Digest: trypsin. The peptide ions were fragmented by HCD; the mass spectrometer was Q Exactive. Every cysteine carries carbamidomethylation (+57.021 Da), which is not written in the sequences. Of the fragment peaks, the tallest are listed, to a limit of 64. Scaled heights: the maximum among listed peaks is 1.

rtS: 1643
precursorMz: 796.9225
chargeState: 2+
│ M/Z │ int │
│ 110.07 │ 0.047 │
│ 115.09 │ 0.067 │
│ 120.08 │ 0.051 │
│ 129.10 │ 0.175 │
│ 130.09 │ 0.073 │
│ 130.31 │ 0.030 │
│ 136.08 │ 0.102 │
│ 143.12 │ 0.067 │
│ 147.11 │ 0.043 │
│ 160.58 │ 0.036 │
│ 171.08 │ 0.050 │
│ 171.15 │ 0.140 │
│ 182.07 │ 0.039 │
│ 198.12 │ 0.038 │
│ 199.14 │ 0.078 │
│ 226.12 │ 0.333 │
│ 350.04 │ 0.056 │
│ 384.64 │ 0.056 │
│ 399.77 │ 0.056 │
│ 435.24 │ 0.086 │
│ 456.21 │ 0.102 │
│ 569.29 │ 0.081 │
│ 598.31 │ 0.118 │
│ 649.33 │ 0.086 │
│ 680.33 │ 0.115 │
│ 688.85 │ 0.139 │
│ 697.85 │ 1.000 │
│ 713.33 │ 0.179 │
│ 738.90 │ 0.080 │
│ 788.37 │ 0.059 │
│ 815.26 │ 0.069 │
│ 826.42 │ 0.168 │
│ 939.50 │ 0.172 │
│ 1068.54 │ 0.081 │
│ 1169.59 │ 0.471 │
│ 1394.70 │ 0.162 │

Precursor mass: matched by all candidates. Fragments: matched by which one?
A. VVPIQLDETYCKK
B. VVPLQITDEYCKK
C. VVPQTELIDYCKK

VVPQTELIDYCKK, choice C.

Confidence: 99%
Interpreted peaks: 147.11 = y1; 435.24 = y3; 598.31 = y4; 713.33 = y5; 826.42 = y6; 939.50 = y7; 1068.54 = y8; 1169.59 = y9; 649.33 = y10++; 1394.70 = y11; 697.85 = y11++; 199.14 = b2; 129.10 = y1-H2O; 130.09 = y1-NH3; 688.85 = y11-H2O++; 171.15 = a2; 198.12 = internal-PQ-CO; 226.12 = internal-PQ; 456.21 = internal-PQTE; 569.29 = internal-PQTEL; 136.08 = immonium Y